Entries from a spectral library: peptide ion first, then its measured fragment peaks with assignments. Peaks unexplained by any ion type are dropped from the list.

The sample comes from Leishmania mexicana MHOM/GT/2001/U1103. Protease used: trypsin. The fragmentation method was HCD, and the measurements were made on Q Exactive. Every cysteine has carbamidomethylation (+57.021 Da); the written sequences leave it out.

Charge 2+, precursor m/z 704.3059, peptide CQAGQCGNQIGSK
186.087 5 int. GQ
234.145 24 y2
257.125 6 int. QAG
261.101 4 a2
271.086 17 b2-18
272.070 40 b2-17
273.155 5 y3-18
289.096 100 b2
291.166 77 y3
300.130 13 int. GNQ
332.100 14 int. CGN
332.138 4 a3
342.123 3 b3-18
343.107 6 b3-17
346.118 7 int. GQC
360.134 36 b3
400.126 5 b4-17
404.250 31 y4
417.155 7 b4
460.161 18 int. QCGN
515.283 16 y5-17
532.308 13 y5
646.345 5 y6
686.352 4 y7-17
846.373 11 y8-17
863.403 39 y8
974.441 15 y9-17
991.456 7 y9
1048.488 36 y10
1102.495 13 y11-17
1119.519 38 y11
P(correct): 99%

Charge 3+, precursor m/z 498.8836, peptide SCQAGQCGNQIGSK
186.088 27 int. GQ
200.103 13 int. QA
218.059 7 int. CG
220.075 11 a2
234.145 29 y2
243.110 16 int. NQ
248.070 55 b2
257.125 13 int. QAG
273.156 10 y3-18
289.097 16 int. CQ
291.166 100 y3
300.130 23 int. GNQ
332.102 18 int. CGN
376.129 35 b3
404.250 48 y4
430.139 8 b4-17
447.166 48 b4
460.163 18 int. QCGN
486.174 9 b5-18
487.162 8 b5-17
504.187 18 b5
514.297 9 y5-18
515.285 21 y5-17
532.310 12 y5
646.354 14 y6
686.350 18 y7-17
703.374 56 y7
846.373 11 y8-17
863.403 22 y8
P(correct): 99%

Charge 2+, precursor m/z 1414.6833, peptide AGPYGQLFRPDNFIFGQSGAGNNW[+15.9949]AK
218.150 25 y2
226.119 7 b3
286.115 7 int. GNN
317.124 19 int. NW[+15.9949]
402.214 52 y3-18
418.210 10 a5
420.225 25 y3
446.203 25 b5
517.244 7 y4-17
534.266 34 y4
574.258 7 b6
631.287 7 y5-17
648.311 18 y5
670.319 7 b7-17
687.342 13 b7
688.312 14 y6-17
705.333 36 y6
776.363 14 y7
816.369 15 y8-17
833.390 40 y8
834.408 18 b8
903.400 14 y9-17
920.416 28 y9
990.517 48 b9
1105.499 30 y11
1202.593 100 b11
1252.589 21 y12
1316.630 20 b12
1435.719 27 a13
1463.711 25 b13
1548.802 49 a14
1576.800 26 b14
1626.749 12 y15
1695.862 34 a15
1723.862 33 b15
1780.892 15 b16
1908.932 15 b17
1909.920 21 b17 13C
1977.952 9 b18-18
1995.965 18 b18
2124.033 12 b20
2295.092 14 b22
P(correct): 90%

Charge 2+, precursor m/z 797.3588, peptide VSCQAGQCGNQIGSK
186.087 6 int. GQ
187.108 22 b2
200.102 8 int. QA
234.144 18 y2
248.069 35 int. SC
257.126 5 int. QAG
273.156 18 y3-18
289.096 64 int. CQ
291.166 100 y3
300.129 7 int. GNQ
329.128 63 b3-18
332.101 16 int. CGN
347.139 5 b3
358.119 6 int. SCQ-18
360.133 27 int. CQA
376.128 22 int. SCQ
404.251 45 y4
447.164 26 int. SCQA
460.160 26 int. QCGN
514.298 6 y5-18
515.284 33 y5-17
528.226 8 b5-18
532.311 7 y5
546.231 18 b5
646.352 9 y6
703.377 41 y7
863.409 53 y8
973.468 8 y9-18
974.448 17 y9-17
991.449 8 y9
1031.458 7 y10-17
1048.484 95 y10
1102.493 22 y11-17
1119.517 68 y11
1230.567 9 y12-17
P(correct): 99%